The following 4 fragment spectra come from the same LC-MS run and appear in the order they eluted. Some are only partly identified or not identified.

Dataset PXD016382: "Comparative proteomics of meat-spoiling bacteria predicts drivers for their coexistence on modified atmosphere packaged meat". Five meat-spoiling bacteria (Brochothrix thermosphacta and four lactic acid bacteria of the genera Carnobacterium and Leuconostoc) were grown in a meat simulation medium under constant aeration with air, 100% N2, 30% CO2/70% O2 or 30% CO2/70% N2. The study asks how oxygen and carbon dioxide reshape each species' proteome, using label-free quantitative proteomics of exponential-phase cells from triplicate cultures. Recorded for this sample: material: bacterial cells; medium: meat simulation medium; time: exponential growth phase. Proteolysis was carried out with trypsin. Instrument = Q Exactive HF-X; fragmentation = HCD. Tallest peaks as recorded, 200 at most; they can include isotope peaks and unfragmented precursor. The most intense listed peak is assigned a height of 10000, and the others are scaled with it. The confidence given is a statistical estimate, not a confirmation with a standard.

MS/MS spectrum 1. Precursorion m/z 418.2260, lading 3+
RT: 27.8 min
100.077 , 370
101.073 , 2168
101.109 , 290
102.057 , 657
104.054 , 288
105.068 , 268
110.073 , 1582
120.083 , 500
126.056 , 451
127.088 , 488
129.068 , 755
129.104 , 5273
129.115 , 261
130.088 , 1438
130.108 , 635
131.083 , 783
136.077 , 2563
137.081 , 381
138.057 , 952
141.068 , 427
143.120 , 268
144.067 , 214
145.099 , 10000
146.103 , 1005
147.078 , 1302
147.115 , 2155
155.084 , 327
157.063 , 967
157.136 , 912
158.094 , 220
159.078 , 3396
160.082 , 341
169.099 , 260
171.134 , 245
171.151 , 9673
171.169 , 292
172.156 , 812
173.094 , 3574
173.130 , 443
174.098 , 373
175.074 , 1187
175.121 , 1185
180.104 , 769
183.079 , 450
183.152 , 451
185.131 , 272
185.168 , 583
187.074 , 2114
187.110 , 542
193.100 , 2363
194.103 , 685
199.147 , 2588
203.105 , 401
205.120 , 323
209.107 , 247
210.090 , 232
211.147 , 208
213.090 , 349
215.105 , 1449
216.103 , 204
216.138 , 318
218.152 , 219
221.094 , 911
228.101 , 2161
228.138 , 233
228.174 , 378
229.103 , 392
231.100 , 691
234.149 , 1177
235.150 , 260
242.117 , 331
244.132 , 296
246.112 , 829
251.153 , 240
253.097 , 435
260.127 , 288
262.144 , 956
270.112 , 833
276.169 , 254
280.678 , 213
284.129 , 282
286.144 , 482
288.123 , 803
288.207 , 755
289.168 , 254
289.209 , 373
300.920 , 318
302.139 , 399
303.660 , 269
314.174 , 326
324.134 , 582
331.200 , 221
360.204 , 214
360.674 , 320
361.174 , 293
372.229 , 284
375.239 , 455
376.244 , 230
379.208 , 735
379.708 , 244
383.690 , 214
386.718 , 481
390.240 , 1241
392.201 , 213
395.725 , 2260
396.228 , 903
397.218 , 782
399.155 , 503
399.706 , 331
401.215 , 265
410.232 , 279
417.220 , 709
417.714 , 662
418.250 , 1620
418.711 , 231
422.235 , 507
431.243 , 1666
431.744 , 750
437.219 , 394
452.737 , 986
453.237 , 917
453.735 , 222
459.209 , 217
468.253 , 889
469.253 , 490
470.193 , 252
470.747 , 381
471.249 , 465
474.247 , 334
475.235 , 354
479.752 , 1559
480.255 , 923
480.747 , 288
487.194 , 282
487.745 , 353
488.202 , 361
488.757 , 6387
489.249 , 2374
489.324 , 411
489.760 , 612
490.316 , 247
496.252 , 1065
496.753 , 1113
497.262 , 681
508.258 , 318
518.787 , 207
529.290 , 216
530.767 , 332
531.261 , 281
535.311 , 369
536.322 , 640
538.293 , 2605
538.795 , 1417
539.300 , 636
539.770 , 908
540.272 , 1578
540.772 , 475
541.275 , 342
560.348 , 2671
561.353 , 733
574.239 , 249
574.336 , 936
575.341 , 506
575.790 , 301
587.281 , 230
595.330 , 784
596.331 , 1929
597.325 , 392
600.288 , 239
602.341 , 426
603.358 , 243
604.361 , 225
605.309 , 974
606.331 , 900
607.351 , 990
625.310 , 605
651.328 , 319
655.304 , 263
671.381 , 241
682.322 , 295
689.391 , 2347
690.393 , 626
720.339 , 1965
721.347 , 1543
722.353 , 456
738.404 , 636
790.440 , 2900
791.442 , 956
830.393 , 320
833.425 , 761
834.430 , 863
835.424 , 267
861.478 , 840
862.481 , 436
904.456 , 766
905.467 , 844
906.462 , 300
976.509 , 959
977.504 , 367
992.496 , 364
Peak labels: -
Putative peptide: unidentified

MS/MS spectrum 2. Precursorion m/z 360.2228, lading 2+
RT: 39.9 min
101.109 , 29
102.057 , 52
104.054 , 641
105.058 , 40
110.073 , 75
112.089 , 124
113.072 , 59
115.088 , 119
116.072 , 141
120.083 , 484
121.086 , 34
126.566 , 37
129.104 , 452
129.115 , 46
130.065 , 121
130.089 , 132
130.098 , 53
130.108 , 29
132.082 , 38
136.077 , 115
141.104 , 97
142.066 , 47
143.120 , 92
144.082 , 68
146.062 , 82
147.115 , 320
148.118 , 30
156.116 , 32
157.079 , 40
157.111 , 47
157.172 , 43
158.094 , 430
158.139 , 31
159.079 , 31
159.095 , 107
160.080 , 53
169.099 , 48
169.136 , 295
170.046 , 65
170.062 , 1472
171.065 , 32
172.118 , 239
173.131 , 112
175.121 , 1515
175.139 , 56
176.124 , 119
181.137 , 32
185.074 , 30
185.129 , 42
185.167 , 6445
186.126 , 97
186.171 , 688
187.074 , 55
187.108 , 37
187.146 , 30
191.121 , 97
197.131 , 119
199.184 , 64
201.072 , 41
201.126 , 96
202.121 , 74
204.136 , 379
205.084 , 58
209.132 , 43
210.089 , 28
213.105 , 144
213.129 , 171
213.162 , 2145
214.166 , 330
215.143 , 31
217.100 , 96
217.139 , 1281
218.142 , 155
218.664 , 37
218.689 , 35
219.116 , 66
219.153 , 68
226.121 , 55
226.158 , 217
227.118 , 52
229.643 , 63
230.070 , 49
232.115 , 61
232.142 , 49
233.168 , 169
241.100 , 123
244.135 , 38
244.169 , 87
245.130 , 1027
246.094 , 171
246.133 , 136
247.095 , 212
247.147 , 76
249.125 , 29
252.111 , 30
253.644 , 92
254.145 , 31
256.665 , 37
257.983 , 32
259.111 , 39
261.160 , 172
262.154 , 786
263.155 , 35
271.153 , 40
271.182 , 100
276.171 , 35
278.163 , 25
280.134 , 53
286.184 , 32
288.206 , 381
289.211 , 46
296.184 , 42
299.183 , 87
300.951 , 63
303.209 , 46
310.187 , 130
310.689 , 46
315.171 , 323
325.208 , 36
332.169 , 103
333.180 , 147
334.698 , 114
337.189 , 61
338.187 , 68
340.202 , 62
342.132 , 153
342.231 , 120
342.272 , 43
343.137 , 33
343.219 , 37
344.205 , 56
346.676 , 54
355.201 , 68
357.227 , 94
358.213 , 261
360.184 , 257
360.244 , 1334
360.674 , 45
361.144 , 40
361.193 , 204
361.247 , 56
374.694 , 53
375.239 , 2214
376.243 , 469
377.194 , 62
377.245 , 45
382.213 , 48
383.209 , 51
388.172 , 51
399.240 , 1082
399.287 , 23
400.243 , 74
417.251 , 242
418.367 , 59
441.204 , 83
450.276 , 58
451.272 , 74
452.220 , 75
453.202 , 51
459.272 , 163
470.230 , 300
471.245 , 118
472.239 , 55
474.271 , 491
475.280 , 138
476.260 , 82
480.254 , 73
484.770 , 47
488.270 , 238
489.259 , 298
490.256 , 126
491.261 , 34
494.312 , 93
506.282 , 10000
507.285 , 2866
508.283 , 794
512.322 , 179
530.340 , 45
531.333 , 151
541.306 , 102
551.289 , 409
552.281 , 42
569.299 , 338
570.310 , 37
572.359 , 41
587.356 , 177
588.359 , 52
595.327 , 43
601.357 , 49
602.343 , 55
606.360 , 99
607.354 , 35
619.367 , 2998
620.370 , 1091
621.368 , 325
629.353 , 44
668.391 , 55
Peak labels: -
Putative peptide: unassigned

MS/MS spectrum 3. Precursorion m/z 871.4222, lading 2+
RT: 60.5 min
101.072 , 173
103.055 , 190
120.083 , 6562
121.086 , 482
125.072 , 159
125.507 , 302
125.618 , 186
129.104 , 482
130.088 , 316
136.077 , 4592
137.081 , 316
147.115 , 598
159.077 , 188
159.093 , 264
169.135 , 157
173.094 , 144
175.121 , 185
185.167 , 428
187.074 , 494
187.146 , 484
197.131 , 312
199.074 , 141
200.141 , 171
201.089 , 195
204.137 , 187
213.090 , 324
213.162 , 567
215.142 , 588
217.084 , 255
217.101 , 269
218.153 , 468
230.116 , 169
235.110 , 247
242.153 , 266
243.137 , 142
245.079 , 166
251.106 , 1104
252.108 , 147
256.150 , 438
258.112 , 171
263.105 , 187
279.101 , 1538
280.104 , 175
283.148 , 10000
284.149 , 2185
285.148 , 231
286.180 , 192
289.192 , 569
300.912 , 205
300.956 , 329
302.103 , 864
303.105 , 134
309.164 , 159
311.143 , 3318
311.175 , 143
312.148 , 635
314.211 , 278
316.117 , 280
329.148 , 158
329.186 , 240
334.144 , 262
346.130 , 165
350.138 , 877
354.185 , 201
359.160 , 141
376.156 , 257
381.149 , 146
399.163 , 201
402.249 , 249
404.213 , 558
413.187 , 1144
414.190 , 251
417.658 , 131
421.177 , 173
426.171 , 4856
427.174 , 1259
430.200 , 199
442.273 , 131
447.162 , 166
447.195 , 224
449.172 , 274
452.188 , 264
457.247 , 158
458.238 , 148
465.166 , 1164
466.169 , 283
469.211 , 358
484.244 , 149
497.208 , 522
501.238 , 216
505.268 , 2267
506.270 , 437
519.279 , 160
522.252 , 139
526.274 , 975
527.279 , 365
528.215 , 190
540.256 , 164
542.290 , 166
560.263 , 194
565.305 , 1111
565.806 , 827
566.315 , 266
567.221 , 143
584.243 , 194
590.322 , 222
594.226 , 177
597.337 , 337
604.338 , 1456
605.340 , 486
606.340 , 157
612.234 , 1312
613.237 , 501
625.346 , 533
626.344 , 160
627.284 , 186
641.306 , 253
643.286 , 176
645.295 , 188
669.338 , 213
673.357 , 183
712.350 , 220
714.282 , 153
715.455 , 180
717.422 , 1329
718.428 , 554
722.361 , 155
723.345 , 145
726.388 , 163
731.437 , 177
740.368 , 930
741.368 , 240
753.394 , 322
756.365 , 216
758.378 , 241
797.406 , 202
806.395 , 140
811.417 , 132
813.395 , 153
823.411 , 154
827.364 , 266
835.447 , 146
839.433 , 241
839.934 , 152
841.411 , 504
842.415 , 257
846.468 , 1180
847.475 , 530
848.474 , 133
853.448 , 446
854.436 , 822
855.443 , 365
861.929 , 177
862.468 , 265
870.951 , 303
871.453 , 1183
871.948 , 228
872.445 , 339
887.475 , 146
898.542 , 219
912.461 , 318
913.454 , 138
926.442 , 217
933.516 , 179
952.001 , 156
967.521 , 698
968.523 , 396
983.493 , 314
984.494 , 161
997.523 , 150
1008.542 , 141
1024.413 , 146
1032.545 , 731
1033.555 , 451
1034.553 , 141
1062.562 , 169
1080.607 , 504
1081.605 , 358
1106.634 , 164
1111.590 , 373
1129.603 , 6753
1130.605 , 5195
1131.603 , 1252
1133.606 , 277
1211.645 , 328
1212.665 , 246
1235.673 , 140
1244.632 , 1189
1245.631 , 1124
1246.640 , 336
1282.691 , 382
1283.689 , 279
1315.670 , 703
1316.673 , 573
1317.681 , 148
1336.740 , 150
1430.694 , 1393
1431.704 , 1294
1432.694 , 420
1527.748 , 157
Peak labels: -
Putative peptide: unidentified

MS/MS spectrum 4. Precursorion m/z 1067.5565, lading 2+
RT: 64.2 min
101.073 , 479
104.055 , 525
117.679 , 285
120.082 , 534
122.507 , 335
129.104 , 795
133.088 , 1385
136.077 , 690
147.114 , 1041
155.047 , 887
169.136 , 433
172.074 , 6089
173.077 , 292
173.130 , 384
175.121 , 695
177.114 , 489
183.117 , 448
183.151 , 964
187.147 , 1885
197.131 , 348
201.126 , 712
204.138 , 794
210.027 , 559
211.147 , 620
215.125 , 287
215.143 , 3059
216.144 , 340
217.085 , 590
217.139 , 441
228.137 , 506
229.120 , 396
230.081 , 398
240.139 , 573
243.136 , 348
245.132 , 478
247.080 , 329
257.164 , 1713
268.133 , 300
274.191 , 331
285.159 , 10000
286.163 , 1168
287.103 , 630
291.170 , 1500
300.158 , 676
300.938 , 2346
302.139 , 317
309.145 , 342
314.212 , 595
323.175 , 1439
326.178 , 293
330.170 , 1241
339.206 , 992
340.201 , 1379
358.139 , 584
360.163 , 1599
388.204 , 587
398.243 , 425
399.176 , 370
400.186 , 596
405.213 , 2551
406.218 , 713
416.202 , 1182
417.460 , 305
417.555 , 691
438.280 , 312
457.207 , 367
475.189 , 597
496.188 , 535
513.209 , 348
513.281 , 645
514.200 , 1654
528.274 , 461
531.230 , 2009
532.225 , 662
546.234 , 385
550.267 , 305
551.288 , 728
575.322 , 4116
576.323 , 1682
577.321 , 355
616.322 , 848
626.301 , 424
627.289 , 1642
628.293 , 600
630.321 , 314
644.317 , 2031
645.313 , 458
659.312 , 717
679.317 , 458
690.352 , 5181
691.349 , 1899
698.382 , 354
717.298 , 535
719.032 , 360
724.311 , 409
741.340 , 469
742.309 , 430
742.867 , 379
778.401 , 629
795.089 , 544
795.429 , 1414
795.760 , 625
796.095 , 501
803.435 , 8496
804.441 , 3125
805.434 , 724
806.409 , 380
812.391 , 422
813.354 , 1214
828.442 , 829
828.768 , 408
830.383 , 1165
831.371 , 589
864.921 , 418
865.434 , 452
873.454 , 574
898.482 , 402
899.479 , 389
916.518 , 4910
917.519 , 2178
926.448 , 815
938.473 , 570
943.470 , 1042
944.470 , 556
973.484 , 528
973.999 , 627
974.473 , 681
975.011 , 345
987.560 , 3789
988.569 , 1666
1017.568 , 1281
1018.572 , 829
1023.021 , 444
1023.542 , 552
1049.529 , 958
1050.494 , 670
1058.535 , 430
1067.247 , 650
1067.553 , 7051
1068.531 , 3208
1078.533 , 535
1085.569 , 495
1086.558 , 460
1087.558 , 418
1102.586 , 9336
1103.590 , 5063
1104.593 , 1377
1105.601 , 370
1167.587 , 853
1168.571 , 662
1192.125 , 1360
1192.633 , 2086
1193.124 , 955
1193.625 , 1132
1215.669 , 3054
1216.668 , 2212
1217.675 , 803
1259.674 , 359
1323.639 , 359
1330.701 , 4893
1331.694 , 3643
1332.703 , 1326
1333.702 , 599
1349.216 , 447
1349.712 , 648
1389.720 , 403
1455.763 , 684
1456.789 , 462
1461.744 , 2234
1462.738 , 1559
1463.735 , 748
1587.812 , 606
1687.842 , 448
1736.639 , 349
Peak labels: -
Putative peptide: not identified